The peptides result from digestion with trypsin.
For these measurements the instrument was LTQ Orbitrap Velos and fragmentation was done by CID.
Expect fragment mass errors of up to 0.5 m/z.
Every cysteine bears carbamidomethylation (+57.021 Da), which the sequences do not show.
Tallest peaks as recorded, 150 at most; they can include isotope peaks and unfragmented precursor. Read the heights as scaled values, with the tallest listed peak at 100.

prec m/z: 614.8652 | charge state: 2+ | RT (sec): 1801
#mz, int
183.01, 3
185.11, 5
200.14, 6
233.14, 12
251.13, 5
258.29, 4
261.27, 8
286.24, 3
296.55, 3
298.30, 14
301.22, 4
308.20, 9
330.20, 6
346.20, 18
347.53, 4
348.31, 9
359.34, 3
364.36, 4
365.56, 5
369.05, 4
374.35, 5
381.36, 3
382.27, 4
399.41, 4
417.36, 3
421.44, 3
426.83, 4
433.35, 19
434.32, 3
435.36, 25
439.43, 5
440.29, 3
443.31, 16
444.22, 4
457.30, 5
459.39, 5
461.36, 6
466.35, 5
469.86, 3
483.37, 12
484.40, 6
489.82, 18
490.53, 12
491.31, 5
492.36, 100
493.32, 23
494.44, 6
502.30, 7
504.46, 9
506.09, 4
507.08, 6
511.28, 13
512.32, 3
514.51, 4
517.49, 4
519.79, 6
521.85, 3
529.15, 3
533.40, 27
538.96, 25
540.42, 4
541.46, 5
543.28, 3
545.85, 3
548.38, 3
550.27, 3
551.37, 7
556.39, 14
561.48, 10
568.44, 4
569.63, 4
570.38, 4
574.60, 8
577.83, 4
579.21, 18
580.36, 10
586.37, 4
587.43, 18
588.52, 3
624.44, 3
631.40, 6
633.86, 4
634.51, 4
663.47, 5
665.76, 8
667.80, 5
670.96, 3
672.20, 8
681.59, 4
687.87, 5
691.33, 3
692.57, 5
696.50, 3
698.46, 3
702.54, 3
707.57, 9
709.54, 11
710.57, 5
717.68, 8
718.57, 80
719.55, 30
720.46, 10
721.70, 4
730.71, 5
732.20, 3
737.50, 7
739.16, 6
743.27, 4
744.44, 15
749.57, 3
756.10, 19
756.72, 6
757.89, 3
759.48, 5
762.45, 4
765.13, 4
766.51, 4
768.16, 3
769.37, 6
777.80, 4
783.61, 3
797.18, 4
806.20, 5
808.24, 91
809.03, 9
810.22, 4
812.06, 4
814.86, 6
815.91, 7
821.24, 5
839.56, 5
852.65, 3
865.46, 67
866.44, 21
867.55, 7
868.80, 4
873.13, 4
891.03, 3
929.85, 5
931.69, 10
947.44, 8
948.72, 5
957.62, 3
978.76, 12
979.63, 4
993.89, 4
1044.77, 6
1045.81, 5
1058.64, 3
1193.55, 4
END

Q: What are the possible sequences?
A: YSLFILGHLR(+10.01)
Est. probability: 99%
Other candidates: none

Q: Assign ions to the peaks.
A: y1+ (185.11) | y2+ (298.30) | y3+ (435.36) | y4+ (492.36) | y6+ (718.57) | y7+ (865.46) | y7++ (433.35) | y8+ (978.76) | y8++ (489.82) | y9++ (533.40) | b2+ (251.13) | b3+ (364.36) | b4+ (511.28) | b5+ (624.44) | b6+ (737.50) | b8+ (931.69) | y3-H2O+ (417.36) | y5-H2O+ (587.43) | b2-H2O+ (233.14) | b3-H2O+ (346.20) | a4+ (483.37) | a6+ (709.54) | b4+ M+1 (512.32) | y6+ M+1 (719.55) | y7+ M+1 (866.44) | y8+ M+1 (979.63)

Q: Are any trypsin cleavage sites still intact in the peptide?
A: None.